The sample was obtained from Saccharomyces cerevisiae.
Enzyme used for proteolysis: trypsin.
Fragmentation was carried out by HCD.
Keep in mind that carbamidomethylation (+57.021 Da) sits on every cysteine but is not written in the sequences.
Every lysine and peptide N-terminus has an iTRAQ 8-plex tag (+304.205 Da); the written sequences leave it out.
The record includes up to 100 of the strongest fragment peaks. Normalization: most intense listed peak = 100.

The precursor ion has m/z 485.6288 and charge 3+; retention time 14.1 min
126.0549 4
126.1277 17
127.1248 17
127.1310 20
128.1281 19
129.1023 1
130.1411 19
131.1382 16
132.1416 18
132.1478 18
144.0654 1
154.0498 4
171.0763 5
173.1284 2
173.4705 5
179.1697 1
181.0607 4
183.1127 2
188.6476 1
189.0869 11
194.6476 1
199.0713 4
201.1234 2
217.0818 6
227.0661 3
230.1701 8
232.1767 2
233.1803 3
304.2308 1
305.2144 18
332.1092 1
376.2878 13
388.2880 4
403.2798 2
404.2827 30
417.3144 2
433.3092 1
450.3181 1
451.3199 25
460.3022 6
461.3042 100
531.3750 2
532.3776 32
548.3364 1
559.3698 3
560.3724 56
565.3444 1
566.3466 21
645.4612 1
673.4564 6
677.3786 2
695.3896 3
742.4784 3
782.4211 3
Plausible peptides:
1. VGVLSEDK 0.99
Calculated monoisotopic mass: 1453.8602 Da
Precursor error: +3.0 ppm
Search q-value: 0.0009
Stretches of unproven order: none
Labelled peaks: 451.3199: y1 | 566.3466: y2 | 695.3896: y3 | 782.4211: y4 | 404.2827: b1 | 461.3042: b2 | 560.3724: b3 | 673.4564: b4 | 548.3364: y2-H2O | 677.3786: y3-H2O | 742.4784: b5-H2O | 376.2878: a1 | 433.3092: a2 | 532.3776: a3 | 645.4612: a4 | 173.1284: int(LS-CO) | 183.1127: int(LS-H2O) | 189.0869: int(SE-CO) | 199.0713: int(SE-H2O) | 201.1234: int(LS) | 217.0818: int(SE) | 332.1092: int(SED) | 305.2144: intact tag